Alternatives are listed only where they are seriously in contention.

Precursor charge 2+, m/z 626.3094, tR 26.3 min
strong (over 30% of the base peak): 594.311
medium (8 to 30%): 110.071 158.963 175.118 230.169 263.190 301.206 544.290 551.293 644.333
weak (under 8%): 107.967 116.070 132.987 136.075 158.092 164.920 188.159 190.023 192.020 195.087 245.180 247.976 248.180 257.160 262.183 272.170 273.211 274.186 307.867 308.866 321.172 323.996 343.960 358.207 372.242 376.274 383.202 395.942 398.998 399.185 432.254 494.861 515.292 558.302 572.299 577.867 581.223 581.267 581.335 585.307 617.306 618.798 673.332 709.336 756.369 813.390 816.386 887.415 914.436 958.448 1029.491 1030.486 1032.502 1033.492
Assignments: 175.118 y1 +R | 274.186 y2 +V | 432.254 y4 +GT | 301.206 b1 +(+229.16)-A | 372.242 b2 +A | 544.290 b4 +GD | 673.332 b5 +E | 158.092 y1-NH3 | 257.160 y2-NH3 | 358.207 y3-NH3 | 515.292 y5-CH4SO | 644.333 y6-CH4SO | 816.386 y8-CH4SO | 887.415 y9-CH4SO | 756.369 b6-CH4SO | 813.390 b7-CH4SO | 914.436 b8-CH4SO | 273.211 a1 | 594.311 precursor-CH4SO^2+ | 617.306 precursor-H2O^2+ | 230.169 cleaved tag
Leading candidate: (+229.16)-AAGDEM(+15.99)GTVR (very strong, 99%)
Mods: a TMT 6/10/11-plex tag on the N-terminus and oxidation on M6 | Molecular formula: C47[13C]4H87N14[15N]O19S | Precursor error: -6.8 ppm | Share of listed intensity explained: 58% | Bond coverage: 7 of 9 | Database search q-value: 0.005 | Precursor neutral mass: 1250.604 Da | Stretches of unproven order: G3-D4, G7-T8

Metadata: Origin (species): Mus musculus. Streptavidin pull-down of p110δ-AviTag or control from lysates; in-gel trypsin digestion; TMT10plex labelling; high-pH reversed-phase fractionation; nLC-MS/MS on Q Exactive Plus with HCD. Sample details: material: CD4+ T cell blasts; extract: streptavidin affinity purification; mixed: p110δ-AviTag vs control pull-down, unstimulated vs TCR-stimulated. enzyme=trypsin. Acquisition details: instrument Q Exactive Plus, fragmentation HCD.